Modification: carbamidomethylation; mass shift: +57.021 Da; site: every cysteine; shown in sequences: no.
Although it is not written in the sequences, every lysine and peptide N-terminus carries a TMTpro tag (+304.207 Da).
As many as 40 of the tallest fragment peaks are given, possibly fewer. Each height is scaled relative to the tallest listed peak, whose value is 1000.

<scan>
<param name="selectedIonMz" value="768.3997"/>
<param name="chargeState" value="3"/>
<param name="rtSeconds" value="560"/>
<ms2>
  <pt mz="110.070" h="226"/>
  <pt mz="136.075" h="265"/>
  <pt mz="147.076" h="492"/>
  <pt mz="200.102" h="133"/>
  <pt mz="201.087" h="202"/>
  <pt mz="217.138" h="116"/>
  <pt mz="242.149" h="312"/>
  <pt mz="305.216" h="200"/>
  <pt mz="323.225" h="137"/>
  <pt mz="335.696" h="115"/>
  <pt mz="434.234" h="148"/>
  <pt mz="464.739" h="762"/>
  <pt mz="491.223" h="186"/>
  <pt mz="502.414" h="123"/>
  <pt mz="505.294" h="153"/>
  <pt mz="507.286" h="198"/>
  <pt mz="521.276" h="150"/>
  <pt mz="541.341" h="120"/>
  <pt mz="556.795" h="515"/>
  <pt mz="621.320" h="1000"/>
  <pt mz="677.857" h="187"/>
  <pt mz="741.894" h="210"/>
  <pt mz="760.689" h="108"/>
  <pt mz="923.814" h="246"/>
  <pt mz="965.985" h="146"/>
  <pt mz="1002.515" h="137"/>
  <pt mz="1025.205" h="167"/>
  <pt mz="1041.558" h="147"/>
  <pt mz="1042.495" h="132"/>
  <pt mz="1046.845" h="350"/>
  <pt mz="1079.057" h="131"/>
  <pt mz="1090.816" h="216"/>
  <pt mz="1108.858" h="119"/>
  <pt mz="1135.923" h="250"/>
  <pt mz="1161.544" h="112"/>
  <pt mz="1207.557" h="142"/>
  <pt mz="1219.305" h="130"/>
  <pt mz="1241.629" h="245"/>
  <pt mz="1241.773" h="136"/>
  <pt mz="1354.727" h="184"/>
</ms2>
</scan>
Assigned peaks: 147.08 is y1 +Q, 541.34 is b2 +VH, 335.70 is b3++ +E, 464.74 is b5++ +EE, 1041.56 is b6 +I, 521.28 is b6++, 556.80 is b7++ +A, 1241.63 is b8 +E, 621.32 is b8++, 1354.73 is b9 +L, 677.86 is b9++, 741.89 is b10++ +Q, 1079.06 is b16++, 200.10 is y2-H2O, 201.09 is y2-NH3, 491.22 is y4-H2O, 242.15 is internal LQ, 110.07 is imm H, 136.08 is imm Y, 305.22 is whole tag
Suggested sequence: VHEEEIAELQAQIQYAQ (99%)
PTMs: only the fixed ones | Chemical formula: C95[13C]7H160N24[15N]2O34 | Explained intensity: 64% | Bond coverage: 9 of 16 | Protein: Neurofilament light polypeptide (NEFL, P07196) | Organism: Homo sapiens | Observed mass: 2302.177 Da | Termini: one end was not made by the enzyme | Residues the ladder does not order: V1-H2, A11-A16

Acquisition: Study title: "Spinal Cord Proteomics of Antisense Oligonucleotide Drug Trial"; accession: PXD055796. Biological source: Homo sapiens. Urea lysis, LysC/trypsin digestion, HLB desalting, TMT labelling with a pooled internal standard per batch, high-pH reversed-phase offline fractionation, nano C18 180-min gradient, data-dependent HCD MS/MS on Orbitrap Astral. Conditions of this sample: run type: fraction series; material: spinal cord tissue; extract: high-pH reversed-phase peptide fraction; fraction: 49. Digestion of the proteins employed trypsin. Tandem mass spectra were obtained on Orbitrap Astral by means of HCD fragmentation.